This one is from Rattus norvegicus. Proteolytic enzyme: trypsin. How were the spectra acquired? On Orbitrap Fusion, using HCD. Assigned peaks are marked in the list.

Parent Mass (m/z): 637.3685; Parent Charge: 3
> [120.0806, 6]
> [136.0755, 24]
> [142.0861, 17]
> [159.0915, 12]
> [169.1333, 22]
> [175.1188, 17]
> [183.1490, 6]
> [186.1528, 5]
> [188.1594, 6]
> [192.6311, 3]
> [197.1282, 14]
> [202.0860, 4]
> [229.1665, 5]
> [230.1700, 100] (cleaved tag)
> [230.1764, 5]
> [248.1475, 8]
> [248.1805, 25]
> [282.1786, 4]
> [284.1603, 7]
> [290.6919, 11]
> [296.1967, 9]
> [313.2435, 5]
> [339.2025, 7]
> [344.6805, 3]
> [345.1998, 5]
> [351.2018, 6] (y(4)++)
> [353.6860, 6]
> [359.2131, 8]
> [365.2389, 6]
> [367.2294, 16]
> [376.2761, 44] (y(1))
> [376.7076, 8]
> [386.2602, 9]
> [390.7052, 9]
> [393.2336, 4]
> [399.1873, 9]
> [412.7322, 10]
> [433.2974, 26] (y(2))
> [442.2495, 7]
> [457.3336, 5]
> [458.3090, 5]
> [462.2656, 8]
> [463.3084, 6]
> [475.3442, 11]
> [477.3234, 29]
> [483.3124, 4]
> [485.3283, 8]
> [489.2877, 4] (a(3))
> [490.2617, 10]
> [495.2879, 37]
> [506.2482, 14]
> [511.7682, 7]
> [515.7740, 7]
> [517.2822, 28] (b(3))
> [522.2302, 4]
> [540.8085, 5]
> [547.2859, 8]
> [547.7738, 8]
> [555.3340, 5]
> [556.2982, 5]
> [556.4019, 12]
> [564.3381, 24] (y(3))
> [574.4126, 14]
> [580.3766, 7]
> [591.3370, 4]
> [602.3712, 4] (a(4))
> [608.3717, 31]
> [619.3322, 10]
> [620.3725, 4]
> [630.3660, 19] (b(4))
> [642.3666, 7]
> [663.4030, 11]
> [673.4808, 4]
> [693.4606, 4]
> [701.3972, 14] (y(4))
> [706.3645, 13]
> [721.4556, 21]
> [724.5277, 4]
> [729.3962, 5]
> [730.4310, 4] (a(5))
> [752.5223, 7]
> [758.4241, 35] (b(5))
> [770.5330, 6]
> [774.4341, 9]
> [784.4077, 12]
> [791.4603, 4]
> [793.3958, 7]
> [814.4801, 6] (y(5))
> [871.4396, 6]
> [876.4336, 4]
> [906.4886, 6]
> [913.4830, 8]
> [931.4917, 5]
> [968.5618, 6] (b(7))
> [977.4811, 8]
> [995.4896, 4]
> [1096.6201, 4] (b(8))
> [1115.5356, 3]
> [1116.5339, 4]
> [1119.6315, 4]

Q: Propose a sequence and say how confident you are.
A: [TMT6plex]-ASEIQPLQLHMGK[TMT6plex] [99%]

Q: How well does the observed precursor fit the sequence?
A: Expected m/z 637.3693; deviation -1.3 ppm.

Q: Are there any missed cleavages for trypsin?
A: There are none.